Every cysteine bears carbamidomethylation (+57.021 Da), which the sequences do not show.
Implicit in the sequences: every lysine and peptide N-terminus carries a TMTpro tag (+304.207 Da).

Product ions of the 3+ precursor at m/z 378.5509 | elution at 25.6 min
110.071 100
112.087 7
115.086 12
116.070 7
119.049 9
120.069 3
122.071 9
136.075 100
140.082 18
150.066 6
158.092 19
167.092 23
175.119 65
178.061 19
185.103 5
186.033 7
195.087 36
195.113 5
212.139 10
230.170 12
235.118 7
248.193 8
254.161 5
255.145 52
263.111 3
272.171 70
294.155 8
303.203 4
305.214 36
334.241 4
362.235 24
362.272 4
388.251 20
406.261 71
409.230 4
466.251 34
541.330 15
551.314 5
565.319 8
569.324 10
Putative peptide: TYVGHPR (99%)
PTMs: only the fixed ones
Molecular formula: C45[13C]7H81N13[15N]2O13
Monoisotopic mass: 1132.6314 Da
Precursor mass error: -0.5 ppm
Intensity explained: 78%
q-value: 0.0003
Source protein: FAT atypical cadherin 1 (Fat1, A0A1L1SQU7)
Residues: 52-58
Taxon: Mus musculus
Neutral mass: 1132.631 Da
Stretches of unproven order: none
Identified fragments:
110.071: imm. H
112.087: imm. R-NH3
136.075: imm. Y
158.092: y1-NH3
167.092: int GH-CO
175.119: y1
195.087: int GH
235.118: int HP
254.161: y2-H2O
255.145: y2-NH3
272.171: y2
294.155: int VGH
305.214: cleaved tag
406.261: b1
409.230: y3
466.251: y4
541.330: a2
551.314: b2-H2O
565.319: y5
569.324: b2

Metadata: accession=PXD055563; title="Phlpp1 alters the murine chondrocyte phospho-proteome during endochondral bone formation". Source organism: Mus musculus. Experimental condition: material: chondrocytes; extract: total protein (unenriched); fraction: 02. Protease for the digest: trypsin. Acquisition instrument: Orbitrap Fusion Lumos.